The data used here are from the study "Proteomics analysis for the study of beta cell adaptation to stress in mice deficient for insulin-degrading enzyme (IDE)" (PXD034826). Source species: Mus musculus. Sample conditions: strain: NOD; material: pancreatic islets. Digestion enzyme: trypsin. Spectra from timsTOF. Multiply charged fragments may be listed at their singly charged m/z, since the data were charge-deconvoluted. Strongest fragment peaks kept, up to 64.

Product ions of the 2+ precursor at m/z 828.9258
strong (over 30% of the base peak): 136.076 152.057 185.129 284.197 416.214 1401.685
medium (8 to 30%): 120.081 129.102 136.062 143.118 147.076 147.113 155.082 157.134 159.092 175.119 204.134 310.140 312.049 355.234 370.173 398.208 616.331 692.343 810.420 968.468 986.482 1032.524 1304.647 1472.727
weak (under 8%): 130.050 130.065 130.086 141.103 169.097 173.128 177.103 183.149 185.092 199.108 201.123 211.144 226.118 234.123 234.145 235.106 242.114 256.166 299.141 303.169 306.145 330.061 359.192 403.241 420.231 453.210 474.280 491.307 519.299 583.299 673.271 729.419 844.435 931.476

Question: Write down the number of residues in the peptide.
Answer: It has 17 residues.

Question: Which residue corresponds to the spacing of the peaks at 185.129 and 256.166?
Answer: The difference is 71.037, which corresponds to alanine (A), residue mass 71.037.

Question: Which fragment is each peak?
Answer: 129.102: y1-H2O, 130.086: y1-NH3, 141.103: int AP-CO, 147.113: y1, 155.082: int PG, 157.134: a2, 169.097: int AP, 173.128: int LS-CO, 183.149: int LP-CO, 185.129: b2, 201.123: int LS, 204.134: y2, 211.144: int LP, 226.118: int APG, 242.114: int PGS, 256.166: b3, 370.173: int PGSQ, 398.208: y4-H2O, 416.214: y4, 616.331: y6, 692.343: y14-H2O 2+, 729.419: y7, 844.435: y8, 931.476: y9, 1032.524: y10, 1401.685: y14, 1472.727: y15

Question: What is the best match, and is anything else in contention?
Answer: ALAPGSQTSDLSLPDGK
P(correct): 0.99

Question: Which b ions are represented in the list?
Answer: b2 and b3.

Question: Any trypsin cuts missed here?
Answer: No missed cleavages.

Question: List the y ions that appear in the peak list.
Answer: y1, y2, y4, y6, y7, y8, y9, y10, y14 and y15.